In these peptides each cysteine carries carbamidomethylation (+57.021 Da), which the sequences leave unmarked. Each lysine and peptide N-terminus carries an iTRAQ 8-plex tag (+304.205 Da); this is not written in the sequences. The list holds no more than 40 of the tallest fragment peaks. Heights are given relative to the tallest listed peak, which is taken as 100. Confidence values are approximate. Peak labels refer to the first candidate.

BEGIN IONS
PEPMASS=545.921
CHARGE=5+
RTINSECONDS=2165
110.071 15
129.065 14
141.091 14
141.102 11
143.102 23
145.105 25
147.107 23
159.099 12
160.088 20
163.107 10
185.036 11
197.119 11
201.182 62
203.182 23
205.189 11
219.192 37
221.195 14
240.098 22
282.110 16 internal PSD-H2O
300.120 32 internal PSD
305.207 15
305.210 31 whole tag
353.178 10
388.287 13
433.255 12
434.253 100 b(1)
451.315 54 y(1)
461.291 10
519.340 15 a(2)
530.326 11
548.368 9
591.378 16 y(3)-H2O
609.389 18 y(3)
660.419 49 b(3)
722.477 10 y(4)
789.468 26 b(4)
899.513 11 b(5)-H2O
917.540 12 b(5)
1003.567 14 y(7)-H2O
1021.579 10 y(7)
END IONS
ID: ELIEQLQNKPSDLGTK
Match confidence: very strong
Also possible: nothing close
Modifications: only the fixed ones; Chemical formula: C99[13C]21H205N30[15N]3O37; Share of listed intensity explained: 49%; Protein: Stress-induced-phosphoprotein 1 (Stip1, Q60864); Protein positions: 154-169; Taxon: Mus musculus; Neutral mass: 2724.569 Da

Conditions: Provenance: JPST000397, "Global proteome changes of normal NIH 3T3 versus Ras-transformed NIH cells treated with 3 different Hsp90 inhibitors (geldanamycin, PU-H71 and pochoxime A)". This one is from Mus musculus. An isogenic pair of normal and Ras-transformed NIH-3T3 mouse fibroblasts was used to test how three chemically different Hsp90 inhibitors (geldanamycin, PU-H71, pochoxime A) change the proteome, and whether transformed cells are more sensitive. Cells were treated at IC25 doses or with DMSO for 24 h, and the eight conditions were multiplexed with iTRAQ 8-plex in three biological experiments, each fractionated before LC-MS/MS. Peptides were generated by digestion with trypsin. The spectra were recorded on TripleTOF 5600.